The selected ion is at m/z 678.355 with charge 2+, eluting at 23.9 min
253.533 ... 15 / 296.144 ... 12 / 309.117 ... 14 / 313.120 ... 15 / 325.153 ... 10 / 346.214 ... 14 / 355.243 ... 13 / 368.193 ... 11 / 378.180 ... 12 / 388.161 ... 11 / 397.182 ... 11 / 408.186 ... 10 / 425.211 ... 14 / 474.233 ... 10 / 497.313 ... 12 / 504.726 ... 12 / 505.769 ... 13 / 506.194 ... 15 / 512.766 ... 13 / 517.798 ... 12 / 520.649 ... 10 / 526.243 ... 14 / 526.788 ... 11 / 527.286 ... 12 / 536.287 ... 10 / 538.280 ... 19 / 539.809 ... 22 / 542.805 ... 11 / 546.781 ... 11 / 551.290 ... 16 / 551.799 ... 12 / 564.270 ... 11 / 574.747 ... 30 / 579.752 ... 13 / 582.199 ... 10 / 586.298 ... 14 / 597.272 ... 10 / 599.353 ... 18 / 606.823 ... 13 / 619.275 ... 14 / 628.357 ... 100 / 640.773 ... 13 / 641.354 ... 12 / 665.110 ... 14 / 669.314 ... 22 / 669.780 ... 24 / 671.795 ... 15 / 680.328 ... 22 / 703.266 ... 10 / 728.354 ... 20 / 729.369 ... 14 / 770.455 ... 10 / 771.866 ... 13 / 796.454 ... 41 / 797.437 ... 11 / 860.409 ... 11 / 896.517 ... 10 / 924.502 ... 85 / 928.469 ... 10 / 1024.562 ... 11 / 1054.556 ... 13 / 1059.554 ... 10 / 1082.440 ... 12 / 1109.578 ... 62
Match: RVVAAMPAQQGVE, 99%
PTMs: none
Chemical formula: C57H98N18O18S
Calculated monoisotopic mass: 1354.7027 Da
Explained intensity: 35%
Backbone bonds with an ion: 7 of 12
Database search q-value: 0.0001
Source protein: Methyltransferase (CCNA_00554, A0A0H3C5R0)
Position in protein: 59-71
Protein's organism: Caulobacter vibrioides
Precursor neutral mass: 1354.695 Da
Specificity: one end was not made by the enzyme
Peak assignments:
- 628.357: b6+
- 924.502: b9+
- 1109.578: b11+
- 796.454: b8+
- 728.354: y7+
- 425.211: internal PAQQ
- 355.243: b3+
- 497.313: b5+
- 527.286: b10++ M+1
- 546.781: b11-NH3++
- 526.788: b10++

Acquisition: Material from Caulobacter vibrioides NA1000 was analysed. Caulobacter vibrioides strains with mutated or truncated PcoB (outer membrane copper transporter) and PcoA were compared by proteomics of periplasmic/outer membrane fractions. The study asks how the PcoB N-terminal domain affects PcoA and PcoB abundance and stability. Recorded for this sample: strain: NA1000; medium: PYE. Cleavage enzyme: trypsin. Measurements were performed with timsTOF Pro as the instrument.